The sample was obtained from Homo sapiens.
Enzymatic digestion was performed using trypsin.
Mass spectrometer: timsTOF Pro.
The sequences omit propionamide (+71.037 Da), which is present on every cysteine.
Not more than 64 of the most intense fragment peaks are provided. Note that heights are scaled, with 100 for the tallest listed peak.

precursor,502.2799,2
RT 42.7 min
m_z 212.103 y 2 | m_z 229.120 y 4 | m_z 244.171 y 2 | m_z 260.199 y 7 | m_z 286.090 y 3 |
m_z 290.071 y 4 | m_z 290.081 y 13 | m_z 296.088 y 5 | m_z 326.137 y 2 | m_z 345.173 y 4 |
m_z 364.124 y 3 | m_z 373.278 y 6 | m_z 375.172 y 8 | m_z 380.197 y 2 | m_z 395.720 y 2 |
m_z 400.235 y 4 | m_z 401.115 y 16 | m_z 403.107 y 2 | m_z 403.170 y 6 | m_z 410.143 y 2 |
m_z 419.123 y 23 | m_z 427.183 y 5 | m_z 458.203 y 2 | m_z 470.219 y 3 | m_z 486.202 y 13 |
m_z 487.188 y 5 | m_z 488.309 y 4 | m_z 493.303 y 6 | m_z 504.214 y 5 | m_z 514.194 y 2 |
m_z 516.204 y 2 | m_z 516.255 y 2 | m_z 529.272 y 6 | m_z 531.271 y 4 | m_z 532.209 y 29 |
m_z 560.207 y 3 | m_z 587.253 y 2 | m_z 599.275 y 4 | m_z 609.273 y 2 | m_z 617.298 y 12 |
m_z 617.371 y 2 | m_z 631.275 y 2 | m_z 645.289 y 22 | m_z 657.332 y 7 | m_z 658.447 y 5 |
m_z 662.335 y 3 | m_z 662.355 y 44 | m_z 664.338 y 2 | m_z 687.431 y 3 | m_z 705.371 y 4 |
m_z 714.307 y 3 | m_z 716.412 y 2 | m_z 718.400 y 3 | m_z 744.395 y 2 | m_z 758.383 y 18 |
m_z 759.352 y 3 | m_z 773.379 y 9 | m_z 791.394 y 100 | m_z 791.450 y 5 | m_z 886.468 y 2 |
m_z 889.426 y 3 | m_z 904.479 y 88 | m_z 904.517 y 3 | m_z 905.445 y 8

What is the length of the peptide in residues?
Its length is 8 residues.

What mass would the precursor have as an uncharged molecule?
In daltons, 1002.545, from (m/z − 1.00728) × 2.

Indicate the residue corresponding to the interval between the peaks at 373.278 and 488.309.
Difference 115.031, in line with aspartate (D) (residue mass 115.027).

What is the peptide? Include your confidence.
VLECDIIK
Est. probability: 0.99

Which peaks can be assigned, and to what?
mz,ion
791.39,y6
904.48,y7
662.36,y5
532.21,int LECD
419.12,int ECD
401.12,int ECD-H2O
290.08,int CD
773.38,y6-H2O
260.20,y2
373.28,y3
229.12,int DI
488.31,y4
631.28,b5
886.47,y7-H2O
516.26,b4

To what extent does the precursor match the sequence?
Against the calculated m/z of 502.2783, the error is +3.3 ppm.

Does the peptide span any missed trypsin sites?
Missed cleavages: none.